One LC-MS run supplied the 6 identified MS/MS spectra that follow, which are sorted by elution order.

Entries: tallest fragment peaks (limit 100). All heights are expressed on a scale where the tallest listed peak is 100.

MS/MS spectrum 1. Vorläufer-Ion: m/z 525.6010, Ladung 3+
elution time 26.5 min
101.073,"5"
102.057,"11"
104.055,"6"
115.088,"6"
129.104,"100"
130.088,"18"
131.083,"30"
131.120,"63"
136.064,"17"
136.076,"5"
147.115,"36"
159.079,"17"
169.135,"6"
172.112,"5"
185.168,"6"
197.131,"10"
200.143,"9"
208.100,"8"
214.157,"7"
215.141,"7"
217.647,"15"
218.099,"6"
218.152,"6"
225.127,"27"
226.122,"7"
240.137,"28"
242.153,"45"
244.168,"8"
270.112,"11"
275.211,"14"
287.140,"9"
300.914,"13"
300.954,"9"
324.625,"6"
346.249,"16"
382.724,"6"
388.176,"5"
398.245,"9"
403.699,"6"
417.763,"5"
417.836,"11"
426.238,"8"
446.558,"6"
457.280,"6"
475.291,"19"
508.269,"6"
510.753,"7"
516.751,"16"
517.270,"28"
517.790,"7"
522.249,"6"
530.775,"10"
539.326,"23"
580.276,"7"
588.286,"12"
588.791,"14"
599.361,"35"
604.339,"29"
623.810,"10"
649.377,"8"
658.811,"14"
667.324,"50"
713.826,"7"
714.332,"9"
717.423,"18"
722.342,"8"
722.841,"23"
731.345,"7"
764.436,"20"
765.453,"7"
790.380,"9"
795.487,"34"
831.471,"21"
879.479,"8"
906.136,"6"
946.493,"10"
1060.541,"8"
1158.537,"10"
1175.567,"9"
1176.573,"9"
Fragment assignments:
m/z 147.115: y_1
m/z 275.211: y_2
m/z 346.249: y_3
m/z 475.291: y_4
m/z 604.339: y_5
m/z 717.423: y_6
m/z 831.471: y_7
m/z 946.493: y_8
m/z 1060.541: y_9
m/z 530.775: y_9++
m/z 1175.567: y_10
m/z 588.286: y_10++
m/z 623.810: y_11++
m/z 667.324: y_12++
m/z 731.345: y_13++
m/z 242.153: b_2
m/z 129.104: y_1-H2O
m/z 130.088: y_1-NH3
m/z 457.280: y_4-H2O
m/z 1158.537: y_10-NH3
m/z 658.811: y_12-NH3++
m/z 722.342: y_13-H2O++
m/z 722.841: y_13-NH3++
m/z 225.127: b_2-NH3
m/z 214.157: a_2
m/z 287.140: int QSA
m/z 101.073: imm(Q)
m/z 102.057: imm(E)
m/z 588.791: y_10++ M+1
m/z 1176.573: y_10 M+1
Putative peptide: LQSADNDNLEEAKK, very strong
Calculated monoisotopic mass: 1573.7584 Da | Protein's organism: Carnobacterium maltaromaticum

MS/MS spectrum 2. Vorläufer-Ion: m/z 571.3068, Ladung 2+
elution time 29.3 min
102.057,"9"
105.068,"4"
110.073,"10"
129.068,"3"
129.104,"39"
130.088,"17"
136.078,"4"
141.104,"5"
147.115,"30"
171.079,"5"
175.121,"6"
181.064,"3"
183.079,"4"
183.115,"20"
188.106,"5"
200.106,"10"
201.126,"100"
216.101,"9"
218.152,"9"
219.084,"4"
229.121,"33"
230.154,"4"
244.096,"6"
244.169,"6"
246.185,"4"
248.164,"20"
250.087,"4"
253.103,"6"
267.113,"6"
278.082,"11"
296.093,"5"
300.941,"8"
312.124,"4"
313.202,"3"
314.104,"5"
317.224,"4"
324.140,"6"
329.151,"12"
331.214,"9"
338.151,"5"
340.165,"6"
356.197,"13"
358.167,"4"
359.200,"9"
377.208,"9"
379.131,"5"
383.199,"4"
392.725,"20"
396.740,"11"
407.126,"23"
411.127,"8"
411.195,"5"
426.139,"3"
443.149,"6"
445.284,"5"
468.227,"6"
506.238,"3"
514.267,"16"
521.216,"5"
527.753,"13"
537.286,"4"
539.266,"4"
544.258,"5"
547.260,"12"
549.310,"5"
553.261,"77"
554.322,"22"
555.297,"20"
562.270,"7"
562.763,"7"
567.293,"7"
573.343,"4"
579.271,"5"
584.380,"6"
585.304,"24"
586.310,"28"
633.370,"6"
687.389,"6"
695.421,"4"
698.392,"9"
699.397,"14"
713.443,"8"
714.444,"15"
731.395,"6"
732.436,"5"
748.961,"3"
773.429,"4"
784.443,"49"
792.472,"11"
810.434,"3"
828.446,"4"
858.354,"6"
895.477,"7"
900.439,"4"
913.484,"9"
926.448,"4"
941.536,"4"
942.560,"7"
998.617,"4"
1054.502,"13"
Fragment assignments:
m/z 147.115: y_1
m/z 218.152: y_2
m/z 317.224: y_3
m/z 445.284: y_4
m/z 573.343: y_5
m/z 687.389: y_6
m/z 784.443: y_7
m/z 392.725: y_7++
m/z 913.484: y_8
m/z 229.121: b_2
m/z 358.167: b_3
m/z 129.104: y_1-H2O
m/z 130.088: y_1-NH3
m/z 895.477: y_8-H2O
m/z 201.126: a_2
m/z 340.165: int PNQ
m/z 356.197: int QQV
m/z 468.227: int PNQQ
m/z 567.293: int PNQQV
m/z 102.057: imm(E)
Putative peptide: DIEPNQQVAK, very strong
Calculated monoisotopic mass: 1140.5775 Da | Protein's organism: Carnobacterium maltaromaticum

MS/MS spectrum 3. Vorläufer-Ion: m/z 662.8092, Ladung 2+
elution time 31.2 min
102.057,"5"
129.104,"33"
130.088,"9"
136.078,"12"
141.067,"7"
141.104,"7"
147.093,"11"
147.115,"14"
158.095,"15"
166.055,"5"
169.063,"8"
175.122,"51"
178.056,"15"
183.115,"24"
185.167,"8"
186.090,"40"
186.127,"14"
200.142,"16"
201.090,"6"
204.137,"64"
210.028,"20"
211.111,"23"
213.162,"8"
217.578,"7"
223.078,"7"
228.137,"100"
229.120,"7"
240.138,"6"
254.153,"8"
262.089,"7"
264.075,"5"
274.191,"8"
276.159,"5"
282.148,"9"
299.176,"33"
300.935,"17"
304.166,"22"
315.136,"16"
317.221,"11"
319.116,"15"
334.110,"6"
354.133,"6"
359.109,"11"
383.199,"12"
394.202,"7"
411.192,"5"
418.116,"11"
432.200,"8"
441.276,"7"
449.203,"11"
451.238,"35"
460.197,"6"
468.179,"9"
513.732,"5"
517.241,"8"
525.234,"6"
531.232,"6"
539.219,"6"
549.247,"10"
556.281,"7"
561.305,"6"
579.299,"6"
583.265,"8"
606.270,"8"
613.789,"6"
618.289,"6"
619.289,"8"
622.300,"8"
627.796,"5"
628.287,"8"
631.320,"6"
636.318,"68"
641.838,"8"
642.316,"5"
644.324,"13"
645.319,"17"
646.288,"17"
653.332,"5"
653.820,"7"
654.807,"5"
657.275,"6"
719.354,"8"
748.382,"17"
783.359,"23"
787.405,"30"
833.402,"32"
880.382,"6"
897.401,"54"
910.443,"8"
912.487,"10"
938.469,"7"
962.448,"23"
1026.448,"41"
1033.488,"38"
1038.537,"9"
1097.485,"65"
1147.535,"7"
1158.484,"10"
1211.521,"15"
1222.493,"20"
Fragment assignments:
m/z 175.122: y_1
m/z 304.166: y_2
m/z 451.238: y_3
m/z 579.299: y_4
m/z 636.318: y_5
m/z 783.359: y_6
m/z 897.401: y_7
m/z 449.203: y_7++
m/z 1026.448: y_8
m/z 513.732: y_8++
m/z 1097.485: y_9
m/z 549.247: y_9++
m/z 1211.521: y_10
m/z 606.270: y_10++
m/z 228.137: b_2
m/z 299.176: b_3
m/z 158.095: y_1-NH3
m/z 619.289: y_5-NH3
m/z 719.354: y_6-CH4SO
m/z 833.402: y_7-CH4SO
m/z 880.382: y_7-NH3
m/z 962.448: y_8-CH4SO
m/z 1033.488: y_9-CH4SO
m/z 1147.535: y_10-CH4SO
m/z 211.111: b_2-NH3
m/z 282.148: b_3-NH3
m/z 411.192: b_4-NH3
m/z 525.234: b_5-NH3
m/z 200.142: a_2
m/z 186.090: int NA
m/z 201.090: int AE
m/z 262.089: int NM[Oxidation]
m/z 315.136: int NAE
m/z 102.057: imm(E)
Putative peptide: INAENM[Oxidation]GQFER, very strong
Calculated monoisotopic mass: 1323.5877 Da | Protein's organism: Carnobacterium maltaromaticum

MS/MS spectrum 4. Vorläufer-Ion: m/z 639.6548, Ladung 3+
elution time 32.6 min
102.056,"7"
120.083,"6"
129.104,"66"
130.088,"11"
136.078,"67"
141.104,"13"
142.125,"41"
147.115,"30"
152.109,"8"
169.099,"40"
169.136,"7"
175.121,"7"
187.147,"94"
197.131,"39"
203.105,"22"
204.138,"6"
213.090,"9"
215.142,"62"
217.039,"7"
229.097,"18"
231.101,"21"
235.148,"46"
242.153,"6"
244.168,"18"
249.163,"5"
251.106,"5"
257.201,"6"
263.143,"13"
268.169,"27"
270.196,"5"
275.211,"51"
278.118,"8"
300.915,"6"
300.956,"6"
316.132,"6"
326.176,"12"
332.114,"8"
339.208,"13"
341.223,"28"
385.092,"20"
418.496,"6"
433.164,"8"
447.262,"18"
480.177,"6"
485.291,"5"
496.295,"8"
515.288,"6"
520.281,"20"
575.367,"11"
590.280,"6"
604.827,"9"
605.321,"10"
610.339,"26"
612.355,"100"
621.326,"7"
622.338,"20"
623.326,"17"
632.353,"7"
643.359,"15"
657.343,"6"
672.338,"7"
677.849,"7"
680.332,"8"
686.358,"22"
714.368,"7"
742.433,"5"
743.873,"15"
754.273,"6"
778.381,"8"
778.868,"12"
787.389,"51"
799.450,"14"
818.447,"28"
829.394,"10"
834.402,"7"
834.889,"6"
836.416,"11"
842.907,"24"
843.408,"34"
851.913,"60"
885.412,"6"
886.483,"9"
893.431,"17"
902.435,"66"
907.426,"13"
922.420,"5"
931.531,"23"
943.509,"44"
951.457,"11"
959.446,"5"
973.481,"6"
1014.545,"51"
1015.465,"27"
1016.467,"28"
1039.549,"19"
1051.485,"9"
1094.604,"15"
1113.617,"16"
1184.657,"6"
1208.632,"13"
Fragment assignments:
m/z 147.115: y_1
m/z 275.211: y_2
m/z 447.262: y_4
m/z 818.447: y_7
m/z 931.531: y_8
m/z 1094.604: y_9
m/z 604.827: y_10++
m/z 686.358: y_11++
m/z 743.873: y_12++
m/z 787.389: y_13++
m/z 851.913: y_14++
m/z 902.435: y_15++
m/z 215.142: b_2
m/z 129.104: y_1-H2O
m/z 130.088: y_1-NH3
m/z 257.201: y_2-H2O
m/z 677.849: y_11-NH3++
m/z 778.381: y_13-H2O++
m/z 842.907: y_14-H2O++
m/z 893.431: y_15-H2O++
m/z 197.131: b_2-H2O
m/z 326.176: b_3-H2O
m/z 187.147: a_2
m/z 332.114: int ESD
m/z 433.164: int TESD
m/z 480.177: int SDYN
m/z 102.056: imm(E)
m/z 136.078: imm(Y)
m/z 843.408: y_14-H2O++ M+1
Putative peptide: ITESDYNYINEKGDKK, very strong
Calculated monoisotopic mass: 1915.9163 Da | Protein's organism: Carnobacterium maltaromaticum

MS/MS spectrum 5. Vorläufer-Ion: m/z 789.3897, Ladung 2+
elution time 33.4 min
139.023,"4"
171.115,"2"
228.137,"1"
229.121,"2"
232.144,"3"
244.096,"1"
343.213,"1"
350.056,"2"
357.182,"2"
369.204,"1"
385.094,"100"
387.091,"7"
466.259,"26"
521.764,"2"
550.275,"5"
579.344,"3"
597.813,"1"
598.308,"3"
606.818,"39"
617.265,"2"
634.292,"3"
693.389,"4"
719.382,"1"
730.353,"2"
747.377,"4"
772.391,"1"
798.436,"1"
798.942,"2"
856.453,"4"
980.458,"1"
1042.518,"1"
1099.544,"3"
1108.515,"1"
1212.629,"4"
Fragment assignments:
m/z 343.213: y_3
m/z 980.458: y_9
m/z 1108.515: y_10
m/z 229.121: b_2
Putative peptide: VELQQNTDGSYPAR, strong
Calculated monoisotopic mass: 1576.7481 Da | Protein's organism: Carnobacterium maltaromaticum

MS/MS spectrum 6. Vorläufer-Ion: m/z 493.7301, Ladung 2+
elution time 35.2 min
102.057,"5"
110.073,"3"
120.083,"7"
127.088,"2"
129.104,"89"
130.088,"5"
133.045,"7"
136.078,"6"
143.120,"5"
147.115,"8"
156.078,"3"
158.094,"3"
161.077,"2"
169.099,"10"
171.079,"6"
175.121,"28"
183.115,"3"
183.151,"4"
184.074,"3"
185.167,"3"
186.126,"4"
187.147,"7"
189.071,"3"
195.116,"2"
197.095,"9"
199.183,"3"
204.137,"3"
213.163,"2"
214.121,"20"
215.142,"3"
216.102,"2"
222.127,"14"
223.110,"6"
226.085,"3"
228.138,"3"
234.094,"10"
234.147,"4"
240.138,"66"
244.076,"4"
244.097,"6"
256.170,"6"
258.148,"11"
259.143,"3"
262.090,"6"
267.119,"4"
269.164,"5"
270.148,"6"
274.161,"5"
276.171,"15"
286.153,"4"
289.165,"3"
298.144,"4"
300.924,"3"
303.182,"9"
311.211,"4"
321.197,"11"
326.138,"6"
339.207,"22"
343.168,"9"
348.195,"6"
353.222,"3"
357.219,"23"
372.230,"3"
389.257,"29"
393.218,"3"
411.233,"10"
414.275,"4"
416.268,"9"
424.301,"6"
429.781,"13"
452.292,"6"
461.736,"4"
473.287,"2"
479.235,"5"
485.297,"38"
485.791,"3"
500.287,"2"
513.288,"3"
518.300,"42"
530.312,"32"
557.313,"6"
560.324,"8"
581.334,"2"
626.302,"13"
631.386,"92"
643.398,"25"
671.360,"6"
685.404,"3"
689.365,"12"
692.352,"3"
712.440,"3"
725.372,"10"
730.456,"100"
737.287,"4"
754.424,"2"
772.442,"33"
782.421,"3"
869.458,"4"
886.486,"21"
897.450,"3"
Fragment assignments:
m/z 147.115: y_1
m/z 234.147: y_2
m/z 348.195: y_3
m/z 479.235: y_4
m/z 626.302: y_5
m/z 725.372: y_6
m/z 262.090: b_2
m/z 129.104: y_1-H2O
m/z 130.088: y_1-NH3
m/z 244.076: b_2-H2O
m/z 133.045: a_1
m/z 234.094: a_2
m/z 120.083: imm(F)
Putative peptide: C[Carbamidomethyl]TVFMNSK, strong
Calculated monoisotopic mass: 985.4361 Da
Probable second peptide in the scan: VNELNIQR, charge 2, m/z 493.28; its peaks: y_1 175.121, b_2 214.121, y_2 303.182, b_3 343.168, y_3 416.268, y_4 530.312, y_5 643.398, y_6 772.442, y_7 886.486

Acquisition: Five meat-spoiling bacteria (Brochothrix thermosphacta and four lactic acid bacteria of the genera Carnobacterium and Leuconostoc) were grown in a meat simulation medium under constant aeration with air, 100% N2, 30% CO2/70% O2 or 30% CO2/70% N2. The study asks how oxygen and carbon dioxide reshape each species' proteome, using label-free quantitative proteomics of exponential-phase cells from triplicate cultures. Proteolytic enzyme: trypsin. Acquired on Q Exactive HF-X with HCD.